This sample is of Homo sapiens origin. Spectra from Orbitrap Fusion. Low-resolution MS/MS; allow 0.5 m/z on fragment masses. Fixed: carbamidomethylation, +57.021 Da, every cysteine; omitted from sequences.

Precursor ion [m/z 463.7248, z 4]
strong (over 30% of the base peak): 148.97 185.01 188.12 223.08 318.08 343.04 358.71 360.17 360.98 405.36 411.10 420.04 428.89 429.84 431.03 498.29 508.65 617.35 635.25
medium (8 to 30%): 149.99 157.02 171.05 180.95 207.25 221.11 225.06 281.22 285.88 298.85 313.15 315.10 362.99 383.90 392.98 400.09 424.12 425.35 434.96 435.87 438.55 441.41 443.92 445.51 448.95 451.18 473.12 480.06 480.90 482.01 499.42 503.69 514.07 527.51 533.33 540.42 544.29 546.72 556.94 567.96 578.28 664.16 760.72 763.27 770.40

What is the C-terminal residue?
R, that is, arginine.

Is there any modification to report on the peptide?
Yes, the following: a heavy SILAC label on R16.

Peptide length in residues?
Its length is 16 residues.

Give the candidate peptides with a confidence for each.
NTPSQHSHSIQHSPER(+10), probability 0.99

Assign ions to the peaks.
185.01 -> y1; 411.10 -> y3; 498.29 -> y4; 635.25 -> y5; 763.27 -> y6; 313.15 -> b3; 400.09 -> b4; 188.12 -> a2; 499.42 -> y4 isotope

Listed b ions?
b3 and b4.

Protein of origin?
Bcl-2-associated transcription factor 1 (BCLAF1, Q9NYF8), residues 256 to 271.